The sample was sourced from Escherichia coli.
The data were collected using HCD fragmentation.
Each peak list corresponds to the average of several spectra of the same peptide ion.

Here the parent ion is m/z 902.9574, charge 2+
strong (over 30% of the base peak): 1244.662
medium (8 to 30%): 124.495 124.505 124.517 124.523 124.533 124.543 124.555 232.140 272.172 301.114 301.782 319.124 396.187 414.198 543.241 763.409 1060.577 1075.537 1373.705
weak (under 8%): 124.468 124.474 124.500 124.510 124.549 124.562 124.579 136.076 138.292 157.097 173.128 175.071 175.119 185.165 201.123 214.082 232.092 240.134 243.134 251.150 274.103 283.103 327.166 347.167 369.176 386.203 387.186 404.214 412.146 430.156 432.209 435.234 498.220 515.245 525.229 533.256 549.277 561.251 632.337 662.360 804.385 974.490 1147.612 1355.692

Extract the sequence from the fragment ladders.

The precursor is at m/z 902.9574, its charge is 2+, and its neutral mass is 1803.900 Da.

For the y series, read from the C-terminus and start from water plus a proton (19.018):
y1 175.119: +156.101 = R
y2 272.172: +97.053 = P
y3 435.234: +163.062 = Y
y4 549.277: +114.043 = N
y5 662.360: +113.083 = L/I
y6 763.409: +101.049 = T
y 1060.577: +297.168 = a stretch that the mass alone does not identify
y 1147.612: +87.035 = S
y 1244.662: +97.050 = P
y 1373.705: +129.043 = E
Delta mass, final y ion to intact peptide (MH+): 431.20 = a stretch that the mass alone does not identify

Beginning at a proton (1.007), read the b ions from the N-terminus:
b2 175.071: +174.064 = tentatively A + C, or S + S, order unknown
b3 232.092: +57.021 = G
b4 319.124: +87.032 = S
b5 432.209: +113.085 = L/I
b6 561.251: +129.042 = E

Combined: [gap 174.064]GSLEPS[gap 297.168]TLNYPR. These steps give only the mass of each gap. Any L could be I.

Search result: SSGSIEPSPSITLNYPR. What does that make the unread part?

174.064 Da is SS, whose residues add up to 174.064.
297.168 Da is PSI, whose residues add up to 297.169.
The peptide's calculated mass is 1803.900 Da.

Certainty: 99%
Ions assigned: 175.119 = y1; 272.172 = y2; 435.234 = y3; 549.277 = y4; 662.360 = y5; 763.409 = y6; 1060.577 = y9; 1147.612 = y10; 1244.662 = y11; 1373.705 = y12; 175.071 = b2; 232.092 = b3; 319.124 = b4; 432.209 = b5; 561.251 = b6; 1355.692 = y12-H2O; 214.082 = b3-H2O; 301.114 = b4-H2O; 414.198 = b5-H2O; 543.241 = b6-H2O; 404.214 = a5; 533.256 = a6; 173.128 = internal-SI-CO; 201.123 = internal-SI; 243.134 = internal-IE; 369.176 = internal-PSPS; 387.186 = internal-GSIE; 136.076 = Y immonium